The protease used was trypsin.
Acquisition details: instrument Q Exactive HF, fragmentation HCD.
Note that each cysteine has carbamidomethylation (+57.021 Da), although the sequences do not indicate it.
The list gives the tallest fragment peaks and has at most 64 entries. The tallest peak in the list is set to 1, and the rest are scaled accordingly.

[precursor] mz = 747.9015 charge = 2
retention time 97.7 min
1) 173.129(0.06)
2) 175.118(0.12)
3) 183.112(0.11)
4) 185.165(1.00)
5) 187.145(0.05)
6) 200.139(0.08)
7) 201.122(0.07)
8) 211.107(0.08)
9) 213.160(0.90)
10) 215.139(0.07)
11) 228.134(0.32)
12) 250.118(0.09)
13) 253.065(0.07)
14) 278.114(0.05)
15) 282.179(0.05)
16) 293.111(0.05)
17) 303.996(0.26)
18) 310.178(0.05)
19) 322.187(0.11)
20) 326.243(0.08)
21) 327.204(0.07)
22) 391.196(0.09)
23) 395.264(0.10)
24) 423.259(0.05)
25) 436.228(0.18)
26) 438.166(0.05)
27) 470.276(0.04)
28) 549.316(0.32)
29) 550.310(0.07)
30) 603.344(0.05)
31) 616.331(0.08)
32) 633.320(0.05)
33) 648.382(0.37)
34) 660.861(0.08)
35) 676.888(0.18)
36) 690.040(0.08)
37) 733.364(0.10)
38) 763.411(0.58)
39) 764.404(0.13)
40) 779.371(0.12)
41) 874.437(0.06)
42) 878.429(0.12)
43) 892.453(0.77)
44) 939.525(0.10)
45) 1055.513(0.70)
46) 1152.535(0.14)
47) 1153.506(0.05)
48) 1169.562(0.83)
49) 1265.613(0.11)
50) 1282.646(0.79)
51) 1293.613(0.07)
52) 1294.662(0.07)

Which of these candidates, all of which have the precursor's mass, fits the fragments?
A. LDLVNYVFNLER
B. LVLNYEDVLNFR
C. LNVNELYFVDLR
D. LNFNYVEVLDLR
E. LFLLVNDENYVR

The peptide is LVLNYEDVLNFR (B).

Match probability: 0.99
Interpreted peaks:
  175.118 y1
  185.165 a2
  200.139 int(LN-CO)
  213.160 b2
  228.134 int(LN)
  250.118 int(NY-CO)
  278.114 int(NY)
  293.111 int(YE)
  322.187 y2
  326.243 b3
  327.204 int(VLN)
  391.196 int(LNY)
  423.259 b4-NH3
  436.228 y3
  549.316 y4
  603.344 b5
  633.320 y10-NH3++
  648.382 y5
  763.411 y6
  874.437 y7-H2O
  892.453 y7
  1055.513 y8
  1152.535 y9-NH3
  1169.562 y9
  1265.613 y10-NH3
  1282.646 y10